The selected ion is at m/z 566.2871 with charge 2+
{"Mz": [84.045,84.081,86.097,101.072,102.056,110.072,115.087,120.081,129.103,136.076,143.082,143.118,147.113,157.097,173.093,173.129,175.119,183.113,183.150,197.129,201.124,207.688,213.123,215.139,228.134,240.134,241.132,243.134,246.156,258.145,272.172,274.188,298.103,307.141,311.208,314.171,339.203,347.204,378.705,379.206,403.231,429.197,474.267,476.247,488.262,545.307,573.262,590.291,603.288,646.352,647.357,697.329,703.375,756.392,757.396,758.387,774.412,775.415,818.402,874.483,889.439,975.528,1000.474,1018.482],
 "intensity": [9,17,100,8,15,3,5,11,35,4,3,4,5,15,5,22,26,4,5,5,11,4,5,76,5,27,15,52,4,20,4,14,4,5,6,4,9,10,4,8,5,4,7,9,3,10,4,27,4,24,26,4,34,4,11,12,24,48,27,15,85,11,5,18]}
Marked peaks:
* 84.05 = E-H2O immonium
* 86.10 = L/I immonium
* 102.06 = E immonium
* 173.09 = int. TA
* 175.12 = y1
* 215.14 = a2
* 228.13 = int. LN
* 243.13 = b2
* 246.16 = y2
* 314.17 = b3
* 347.20 = y3
* 429.20 = b4
* 476.25 = y4
* 573.26 = y5-NH3
* 590.29 = y5
* 703.38 = y6
* 818.40 = y7
* 889.44 = y8
* 1000.47 = y9-H2O
* 1018.48 = y9
Ranked matches:
1. LEADLNETAR (confidence 99%)
Modifications: none; Chemical formula: C46H78N14O19; Error: +2.5 ppm; Share of listed intensity explained: 51%; Bonds covered: 9 of 9; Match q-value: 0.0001; Observed mass: 1130.560 Da; Stretches of unproven order: none
Probable co-eluting peptide: GVTVQTAAEVR (2+, m/z 565.81): b2 157.10, b3 258.15, y2 274.19, y3 403.23, y4 474.27, y5 545.31, y6 646.35, y7 774.41

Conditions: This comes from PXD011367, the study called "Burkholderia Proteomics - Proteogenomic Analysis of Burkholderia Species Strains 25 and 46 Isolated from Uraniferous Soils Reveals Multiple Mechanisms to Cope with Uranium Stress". The sample was obtained from Burkholderia sp. H5.7(2011). Protease for the digest: trypsin. Spectra were acquired on Q Exactive.